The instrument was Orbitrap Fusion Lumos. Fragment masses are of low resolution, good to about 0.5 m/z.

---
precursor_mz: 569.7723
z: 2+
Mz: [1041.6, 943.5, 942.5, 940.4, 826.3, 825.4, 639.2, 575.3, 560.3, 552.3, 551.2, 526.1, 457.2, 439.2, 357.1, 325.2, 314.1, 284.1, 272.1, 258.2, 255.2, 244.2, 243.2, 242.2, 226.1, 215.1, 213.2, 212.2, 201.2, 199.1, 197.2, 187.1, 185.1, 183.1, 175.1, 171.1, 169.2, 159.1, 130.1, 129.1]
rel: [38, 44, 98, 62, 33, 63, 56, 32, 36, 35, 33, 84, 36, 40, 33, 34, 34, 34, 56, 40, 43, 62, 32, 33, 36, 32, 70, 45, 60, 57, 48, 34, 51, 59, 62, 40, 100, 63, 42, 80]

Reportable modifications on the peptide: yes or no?
No, none.

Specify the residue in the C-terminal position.
It is arginine (R).

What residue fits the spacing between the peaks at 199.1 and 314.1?
For a gap of 115.0, the match is aspartate (D), with residue mass 115.0.

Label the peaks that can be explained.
[(159.1, "immonium W"), (171.1, "a2"), (175.1, "y1"), (199.1, "b2"), (314.1, "b3"), (526.1, "y4"), (639.2, "y5"), (825.4, "y6"), (826.3, "y6 13C"), (940.4, "y7")]

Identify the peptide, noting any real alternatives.
TPDWLGYMR
Posterior probability: 90%
Lower-ranked matches: EPSLVAVES(+79.97)K (prob. 5%)